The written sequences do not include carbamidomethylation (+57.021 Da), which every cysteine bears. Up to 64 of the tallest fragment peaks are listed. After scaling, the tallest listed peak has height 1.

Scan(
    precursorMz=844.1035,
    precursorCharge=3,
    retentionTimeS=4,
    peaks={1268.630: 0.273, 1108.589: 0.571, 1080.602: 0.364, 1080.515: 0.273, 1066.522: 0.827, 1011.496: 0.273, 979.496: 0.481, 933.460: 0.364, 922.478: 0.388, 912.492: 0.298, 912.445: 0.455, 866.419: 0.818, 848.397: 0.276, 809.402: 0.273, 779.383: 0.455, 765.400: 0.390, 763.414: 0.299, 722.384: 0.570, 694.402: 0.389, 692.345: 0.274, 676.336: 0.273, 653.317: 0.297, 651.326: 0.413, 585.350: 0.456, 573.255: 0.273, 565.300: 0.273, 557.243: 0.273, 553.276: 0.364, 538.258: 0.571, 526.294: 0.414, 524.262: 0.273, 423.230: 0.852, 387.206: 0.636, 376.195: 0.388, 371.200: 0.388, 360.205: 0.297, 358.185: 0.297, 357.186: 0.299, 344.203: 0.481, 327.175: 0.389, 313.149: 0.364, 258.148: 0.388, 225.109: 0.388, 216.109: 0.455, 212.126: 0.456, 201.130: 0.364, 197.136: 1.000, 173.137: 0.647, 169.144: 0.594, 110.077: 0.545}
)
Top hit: PVFALGHSLGEVSAVSLSGALDFEK
Confidence in the match: 99%
Modifications: none; Precursor mass error: -9.0 ppm
Peak labels:
423.230 → y3
538.258 → y4
651.326 → y5
779.383 → y7
866.419 → y8
979.496 → y9
1066.522 → y10
197.136 → b2
344.203 → b3
585.350 → b6
722.384 → b7
809.402 → b8
922.478 → b9
1108.589 → b11
258.148 → y2-H2O
848.397 → y8-H2O
653.317 → y13-H2O 2+
694.402 → a7

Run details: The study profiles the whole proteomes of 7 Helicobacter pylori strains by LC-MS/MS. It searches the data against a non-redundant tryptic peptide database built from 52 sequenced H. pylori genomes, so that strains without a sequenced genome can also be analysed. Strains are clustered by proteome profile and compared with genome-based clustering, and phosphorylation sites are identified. The sample: organism: Helicobacter pylori. Proteins were subjected to digestion with trypsin.